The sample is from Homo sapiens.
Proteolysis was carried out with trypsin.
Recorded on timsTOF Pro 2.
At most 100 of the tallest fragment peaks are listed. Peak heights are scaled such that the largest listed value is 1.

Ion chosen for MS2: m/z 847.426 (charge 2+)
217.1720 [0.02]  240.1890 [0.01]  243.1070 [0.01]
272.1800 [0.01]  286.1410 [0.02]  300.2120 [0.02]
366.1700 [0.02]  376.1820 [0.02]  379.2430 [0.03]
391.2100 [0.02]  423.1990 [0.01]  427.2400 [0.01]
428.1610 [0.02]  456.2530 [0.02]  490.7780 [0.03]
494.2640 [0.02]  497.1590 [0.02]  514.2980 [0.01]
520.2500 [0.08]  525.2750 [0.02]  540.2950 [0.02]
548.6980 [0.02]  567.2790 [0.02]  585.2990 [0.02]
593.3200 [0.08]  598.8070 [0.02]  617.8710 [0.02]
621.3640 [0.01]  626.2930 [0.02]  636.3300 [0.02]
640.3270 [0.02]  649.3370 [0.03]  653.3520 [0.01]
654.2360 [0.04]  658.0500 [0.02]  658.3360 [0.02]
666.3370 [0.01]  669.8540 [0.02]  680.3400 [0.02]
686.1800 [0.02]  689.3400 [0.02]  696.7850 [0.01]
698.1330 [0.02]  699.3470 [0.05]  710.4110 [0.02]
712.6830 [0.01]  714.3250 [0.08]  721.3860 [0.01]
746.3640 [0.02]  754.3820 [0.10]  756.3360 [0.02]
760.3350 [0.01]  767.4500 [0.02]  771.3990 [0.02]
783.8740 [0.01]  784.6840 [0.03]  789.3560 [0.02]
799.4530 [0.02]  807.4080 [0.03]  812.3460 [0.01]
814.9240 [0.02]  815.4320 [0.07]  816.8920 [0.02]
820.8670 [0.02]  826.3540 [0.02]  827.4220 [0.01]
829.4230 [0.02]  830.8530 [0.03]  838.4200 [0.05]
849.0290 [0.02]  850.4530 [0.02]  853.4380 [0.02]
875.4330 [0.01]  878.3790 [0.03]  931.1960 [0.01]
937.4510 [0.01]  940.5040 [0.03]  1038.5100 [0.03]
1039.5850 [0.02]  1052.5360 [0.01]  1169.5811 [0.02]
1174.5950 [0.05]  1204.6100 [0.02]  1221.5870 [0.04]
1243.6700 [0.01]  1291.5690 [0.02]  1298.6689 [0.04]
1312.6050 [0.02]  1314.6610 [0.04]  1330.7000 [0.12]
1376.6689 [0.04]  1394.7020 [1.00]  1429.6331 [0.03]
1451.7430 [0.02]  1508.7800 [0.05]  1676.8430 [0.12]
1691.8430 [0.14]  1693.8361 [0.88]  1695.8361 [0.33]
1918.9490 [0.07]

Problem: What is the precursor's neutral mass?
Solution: 1692.837 Da, calculated as (m/z − 1.00728) × 2.

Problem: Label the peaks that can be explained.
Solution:
mz,ion
1394.7020,y12
1693.8361,parent
754.3820,y13^2
520.2500,y4
714.3250,y6
815.4320,parent-64^2
1174.5950,b10
838.4200,parent-18^2
1376.6689,y12-18
1038.5100,y9-17
940.5040,y8
689.3400,y12-17^2
1169.5811,y10
585.2990,y10^2
636.3300,b11^2
640.3270,y11-18^2
456.2530,y4-64
525.2750,b4
423.1990,y3
827.4220,y7
272.1800,a2

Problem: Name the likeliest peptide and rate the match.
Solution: WLPQNDLLGHPM[Oxidation]TR
Probability: 99%

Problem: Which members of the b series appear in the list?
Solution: b4, b10 and b11.

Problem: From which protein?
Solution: UDP-glucuronosyltransferase 1A7 (UGT1A7, Q9HAW7), residues 351 to 364; number of other genes with the same peptide: 8.

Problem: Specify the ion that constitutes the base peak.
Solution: You are looking at y12 at m/z 1394.7020, which corresponds to the last 12 residues (PQNDLLGHPMTR), charge 1+.